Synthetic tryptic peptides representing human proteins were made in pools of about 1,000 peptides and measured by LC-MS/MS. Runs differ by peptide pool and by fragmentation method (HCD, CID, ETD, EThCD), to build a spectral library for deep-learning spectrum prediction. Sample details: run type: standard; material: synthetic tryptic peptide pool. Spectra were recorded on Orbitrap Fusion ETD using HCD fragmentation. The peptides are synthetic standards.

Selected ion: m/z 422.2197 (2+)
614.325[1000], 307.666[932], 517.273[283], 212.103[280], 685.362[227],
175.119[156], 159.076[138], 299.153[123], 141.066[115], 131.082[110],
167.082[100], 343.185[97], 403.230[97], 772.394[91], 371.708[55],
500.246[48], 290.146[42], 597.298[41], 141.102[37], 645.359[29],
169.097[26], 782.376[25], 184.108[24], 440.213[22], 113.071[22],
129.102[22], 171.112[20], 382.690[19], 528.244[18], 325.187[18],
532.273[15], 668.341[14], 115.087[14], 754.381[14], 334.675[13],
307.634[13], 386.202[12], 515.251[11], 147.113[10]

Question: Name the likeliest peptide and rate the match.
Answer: ASAPNLDR
How sure: confident
Next best: nothing close

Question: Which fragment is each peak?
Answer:
mz,ion
175.119,y1+
290.146,y2+
403.230,y3+
517.273,y4+
614.325,y5+
307.666,y5++
685.362,y6+
343.185,y6++
772.394,y7+
159.076,b2+
386.202,y3-NH3+
500.246,y4-NH3+
597.298,y5-NH3+
299.153,y5-NH3++
668.341,y6-NH3+
334.675,y6-NH3++
754.381,y7-H2O+
141.066,b2-H2O+
212.103,b3-H2O+
131.082,a2+
141.102,internal AP-CO
169.097,internal AP
325.187,internal PNL
440.213,internal PNLD

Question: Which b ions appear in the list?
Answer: b2.

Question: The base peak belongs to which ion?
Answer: It is y5+ at m/z 614.325: the last 5 residues (PNLDR), charge 1+.

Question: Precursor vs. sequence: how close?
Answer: The error is +0.3 ppm, given a calculated m/z of 422.2196.